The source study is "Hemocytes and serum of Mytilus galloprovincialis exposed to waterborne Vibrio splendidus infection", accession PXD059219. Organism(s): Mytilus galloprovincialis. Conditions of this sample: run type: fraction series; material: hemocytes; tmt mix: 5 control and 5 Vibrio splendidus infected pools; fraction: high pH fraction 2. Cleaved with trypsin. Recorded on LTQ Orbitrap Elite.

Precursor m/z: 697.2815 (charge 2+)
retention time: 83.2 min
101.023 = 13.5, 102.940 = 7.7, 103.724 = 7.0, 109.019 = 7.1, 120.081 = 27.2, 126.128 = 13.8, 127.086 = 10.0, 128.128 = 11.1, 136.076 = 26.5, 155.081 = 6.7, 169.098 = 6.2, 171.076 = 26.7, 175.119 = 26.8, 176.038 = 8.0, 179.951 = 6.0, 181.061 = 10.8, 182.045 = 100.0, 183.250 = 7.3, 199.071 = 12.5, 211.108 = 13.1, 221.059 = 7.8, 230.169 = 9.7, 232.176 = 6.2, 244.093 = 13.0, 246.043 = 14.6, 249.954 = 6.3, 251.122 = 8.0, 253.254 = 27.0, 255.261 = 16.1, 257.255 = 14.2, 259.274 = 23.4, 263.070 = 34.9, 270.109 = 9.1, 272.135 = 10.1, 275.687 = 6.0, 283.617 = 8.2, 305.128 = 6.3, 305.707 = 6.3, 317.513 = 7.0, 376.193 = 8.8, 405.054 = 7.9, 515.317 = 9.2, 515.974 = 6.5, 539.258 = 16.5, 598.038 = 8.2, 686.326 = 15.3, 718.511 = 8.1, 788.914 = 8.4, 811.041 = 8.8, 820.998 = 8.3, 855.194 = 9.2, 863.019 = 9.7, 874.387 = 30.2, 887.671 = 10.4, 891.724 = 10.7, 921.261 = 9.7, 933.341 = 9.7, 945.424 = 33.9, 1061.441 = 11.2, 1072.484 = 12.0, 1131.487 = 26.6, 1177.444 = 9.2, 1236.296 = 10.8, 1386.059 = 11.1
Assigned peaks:
175.119,y1
376.193,y3
539.258,y4
686.326,y5
874.387,y7
945.424,y8
1131.487,y10
263.070,b2
272.135,y2-NH3
199.071,b2-CH4SO
270.109,b3-CH4SO
244.093,internal-DAG
120.081,imm(F)
136.076,imm(Y)
Putative peptide: DM[Oxidation]ADAGMFYSNR (0.99)
PTMs: oxidation on M2
Molecular formula: C57H84N16O21S2
Mass error: +3.3 ppm
Share of listed intensity explained: 33%
From protein: Adenylyl cyclase-associated protein (MGAL_10B040903, A0A8B6D2D4)
Position in protein: 59-70
Protein's organism: Mytilus galloprovincialis
Neutral mass: 1392.548 Da
Stretches of unproven order: D1-M2, A3-D4, G6-M7, S10-N11